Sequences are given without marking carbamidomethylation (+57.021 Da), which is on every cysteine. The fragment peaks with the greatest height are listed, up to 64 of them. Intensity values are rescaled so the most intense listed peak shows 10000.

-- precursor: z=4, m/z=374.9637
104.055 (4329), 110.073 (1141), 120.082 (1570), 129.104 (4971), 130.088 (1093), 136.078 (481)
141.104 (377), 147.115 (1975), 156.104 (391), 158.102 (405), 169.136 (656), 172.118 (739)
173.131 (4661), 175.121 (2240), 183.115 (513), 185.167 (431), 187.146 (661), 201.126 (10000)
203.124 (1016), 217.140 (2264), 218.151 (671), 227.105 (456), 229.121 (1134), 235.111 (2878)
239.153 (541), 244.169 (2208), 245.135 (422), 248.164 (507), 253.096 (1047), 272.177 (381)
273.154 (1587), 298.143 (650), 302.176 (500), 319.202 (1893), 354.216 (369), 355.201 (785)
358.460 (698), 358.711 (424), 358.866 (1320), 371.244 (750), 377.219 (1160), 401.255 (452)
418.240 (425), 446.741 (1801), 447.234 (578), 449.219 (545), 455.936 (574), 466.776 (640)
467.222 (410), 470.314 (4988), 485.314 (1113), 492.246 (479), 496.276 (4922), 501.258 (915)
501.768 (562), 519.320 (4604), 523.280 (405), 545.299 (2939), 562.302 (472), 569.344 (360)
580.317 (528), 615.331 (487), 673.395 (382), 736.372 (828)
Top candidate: MIDHTLLKPEATK
Reliability: confident, 99%
Modifications: none | Share of listed intensity explained: 30% | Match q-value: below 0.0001 | Source protein: Deoxyribose-phosphate aldolase (deoC, A0AAW8RDN6) | Organism: Carnobacterium divergens
Annotated peaks: y1 = 147.115, y2 = 248.164, y3 = 319.202, y5 = 545.299, y5(2+) = 273.154, y6 = 673.395, y10(2+) = 569.344, y11(3+) = 418.240, y12(3+) = 455.936, b2 = 245.135, y1-H2O = 129.104, y1-NH3 = 130.088, y3-NH3 = 302.176, a2 = 217.140, int. PEA = 298.143, int. KPE = 355.201, imm M = 104.055, imm H = 110.073

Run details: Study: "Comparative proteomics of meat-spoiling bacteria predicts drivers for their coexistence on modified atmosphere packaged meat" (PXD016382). Sample details: material: bacterial cells; medium: meat simulation medium; time: exponential growth phase. Cleavage enzyme: trypsin. The peptide ions were fragmented by HCD; the mass spectrometer was Q Exactive HF-X.